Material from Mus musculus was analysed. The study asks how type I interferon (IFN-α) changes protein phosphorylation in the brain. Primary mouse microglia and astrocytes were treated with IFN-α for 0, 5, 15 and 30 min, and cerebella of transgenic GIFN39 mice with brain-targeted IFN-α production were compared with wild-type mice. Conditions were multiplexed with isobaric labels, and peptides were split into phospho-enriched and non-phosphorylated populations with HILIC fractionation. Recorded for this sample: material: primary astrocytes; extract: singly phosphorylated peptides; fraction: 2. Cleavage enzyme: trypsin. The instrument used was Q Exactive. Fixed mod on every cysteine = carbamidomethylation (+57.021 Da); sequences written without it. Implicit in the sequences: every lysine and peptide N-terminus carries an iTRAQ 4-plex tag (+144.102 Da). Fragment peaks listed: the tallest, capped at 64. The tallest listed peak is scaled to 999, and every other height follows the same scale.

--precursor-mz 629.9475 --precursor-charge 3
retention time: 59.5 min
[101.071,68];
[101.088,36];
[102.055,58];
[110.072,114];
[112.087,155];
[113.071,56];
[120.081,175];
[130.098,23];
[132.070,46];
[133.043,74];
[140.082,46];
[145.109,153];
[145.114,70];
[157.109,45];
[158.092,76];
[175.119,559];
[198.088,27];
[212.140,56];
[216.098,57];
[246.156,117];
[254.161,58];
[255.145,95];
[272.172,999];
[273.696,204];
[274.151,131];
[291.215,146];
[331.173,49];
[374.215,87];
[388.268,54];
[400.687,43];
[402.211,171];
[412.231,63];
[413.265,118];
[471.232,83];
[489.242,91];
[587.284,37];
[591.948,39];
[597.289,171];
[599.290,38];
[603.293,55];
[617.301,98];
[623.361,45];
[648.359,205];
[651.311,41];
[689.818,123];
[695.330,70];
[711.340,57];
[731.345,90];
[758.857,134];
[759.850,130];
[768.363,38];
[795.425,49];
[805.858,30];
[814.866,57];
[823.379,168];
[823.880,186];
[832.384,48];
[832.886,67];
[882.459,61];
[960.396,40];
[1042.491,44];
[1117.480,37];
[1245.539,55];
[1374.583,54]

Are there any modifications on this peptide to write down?
Yes, this peptide has phosphorylation on S13.

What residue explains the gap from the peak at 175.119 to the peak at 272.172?
The difference is 97.053, which corresponds to proline (P), residue mass 97.053.

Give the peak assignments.
175.12 is y1 +R, 272.17 is y2 +P, 274.15 is b1 +E, 331.17 is b2 +G, 402.21 is b3 +A, 489.24 is b4 +S, 617.30 is b5 +Q, 731.35 is b6 +N, 689.82 is b11++, 157.11 is y1-H2O, 158.09 is y1-NH3, 254.16 is y2-H2O, 255.15 is y2-NH3, 412.23 is y4-H3PO4, 587.28 is y10-H3PO4++, 651.31 is y11-H3PO4++, 758.86 is y14-H3PO4++, 471.23 is b4-H2O, 599.29 is b5-H2O, 960.40 is b8-H2O, 759.85 is b13-H3PO4++, 246.16 is a1, 374.22 is a3, 597.29 is parent-H3PO4+++, 198.09 is SQ-H2O internal, 216.10 is SQ internal, 101.07 is Q immonium, 102.06 is E immonium, 112.09 is R-NH3 immonium, 120.08 is F immonium, 133.04 is C(cam) immonium, 145.11 is tag ion

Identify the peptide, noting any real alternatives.
EGASQNCSFPRAS(ph)PR
P(correct): 0.99

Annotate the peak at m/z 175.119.
The peak at m/z 175.119 comes from y1, that is, the last residue (R), charge 1+.

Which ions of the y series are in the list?
y1 and y2.

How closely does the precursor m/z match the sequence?
Calculation gives m/z 629.9478, hence an error of -0.5 ppm.